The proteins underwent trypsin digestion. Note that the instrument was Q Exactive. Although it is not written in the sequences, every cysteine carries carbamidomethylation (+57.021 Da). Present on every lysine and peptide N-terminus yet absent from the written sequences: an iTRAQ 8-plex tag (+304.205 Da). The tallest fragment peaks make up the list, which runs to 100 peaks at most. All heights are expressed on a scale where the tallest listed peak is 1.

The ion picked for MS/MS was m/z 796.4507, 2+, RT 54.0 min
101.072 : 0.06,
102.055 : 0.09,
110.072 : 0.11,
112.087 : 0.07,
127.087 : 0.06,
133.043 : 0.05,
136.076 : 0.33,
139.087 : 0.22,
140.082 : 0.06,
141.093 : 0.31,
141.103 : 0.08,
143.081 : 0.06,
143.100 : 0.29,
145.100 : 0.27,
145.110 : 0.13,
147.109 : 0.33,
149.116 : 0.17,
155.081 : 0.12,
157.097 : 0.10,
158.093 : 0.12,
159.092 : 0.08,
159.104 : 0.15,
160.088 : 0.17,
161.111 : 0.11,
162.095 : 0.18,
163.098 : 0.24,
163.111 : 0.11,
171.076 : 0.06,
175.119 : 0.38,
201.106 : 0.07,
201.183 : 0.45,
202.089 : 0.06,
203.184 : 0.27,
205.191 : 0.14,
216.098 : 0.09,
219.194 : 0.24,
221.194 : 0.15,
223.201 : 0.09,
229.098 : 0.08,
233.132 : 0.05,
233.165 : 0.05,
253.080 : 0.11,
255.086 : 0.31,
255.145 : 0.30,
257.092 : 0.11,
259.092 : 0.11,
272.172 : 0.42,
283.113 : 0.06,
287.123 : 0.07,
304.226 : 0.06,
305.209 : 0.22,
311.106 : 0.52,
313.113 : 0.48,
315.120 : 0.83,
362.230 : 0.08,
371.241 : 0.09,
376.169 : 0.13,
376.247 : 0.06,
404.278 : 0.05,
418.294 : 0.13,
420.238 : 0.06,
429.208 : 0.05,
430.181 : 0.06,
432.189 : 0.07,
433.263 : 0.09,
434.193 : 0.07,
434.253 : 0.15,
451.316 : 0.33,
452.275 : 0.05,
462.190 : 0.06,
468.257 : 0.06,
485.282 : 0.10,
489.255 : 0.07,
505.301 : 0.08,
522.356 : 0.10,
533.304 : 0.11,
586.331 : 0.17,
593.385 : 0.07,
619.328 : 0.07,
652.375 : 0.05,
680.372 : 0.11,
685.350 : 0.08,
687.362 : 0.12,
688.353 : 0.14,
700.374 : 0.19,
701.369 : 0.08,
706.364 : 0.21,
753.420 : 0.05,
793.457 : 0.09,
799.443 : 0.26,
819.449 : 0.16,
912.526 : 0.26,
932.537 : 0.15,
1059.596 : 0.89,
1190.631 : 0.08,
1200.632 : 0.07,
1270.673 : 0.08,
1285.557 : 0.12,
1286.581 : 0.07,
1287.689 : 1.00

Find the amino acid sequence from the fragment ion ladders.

Precursor (2+) at m/z 796.4507: neutral mass 1590.887 Da.

The y series is read from the C-terminus and starts from water plus a proton (19.018):
y1 175.119: +156.101 = R
y2 272.172: +97.053 = P
y3 371.241: +99.069 = V
y4 485.282: +114.041 = N
y5 586.331: +101.049 = T
y6 700.374: +114.043 = N
y7 799.443: +99.069 = V
y8 912.526: +113.083 = L/I
y9 1059.596: +147.070 = F
y10 1190.631: +131.035 = M
MH+ minus the last y ion: 401.26 = P with the terminal +304.21

Reading the b ions from the N-terminus, with a proton (1.007) as the start:
b2 533.304: +532.297 = a gap that could be D + L/I, or E + V, or M + P, or N + N, after taking off the terminal +304.21
b3 680.372: +147.068 = F
b4 793.457: +113.085 = L/I

Matched peptide: PMFIVNTNVPR. Calculated mass: 1590.886 Da. The masses do not tell L from I, so that choice is not read from the ladders.

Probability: 0.99
Peaks accounted for:
- y1+, 175.12
- y2+, 272.17
- y3+, 371.24
- y4+, 485.28
- y5+, 586.33
- y6+, 700.37
- y7+, 799.44
- y8+, 912.53
- y9+, 1059.60
- y10+, 1190.63
- b2+, 533.30
- b3+, 680.37
- b4+, 793.46
- y1-NH3+, 158.09
- y2-NH3+, 255.15
- y4-NH3+, 468.26
- a3+, 652.38
- internal-VNTN, 429.21
- imm R-NH3, 112.09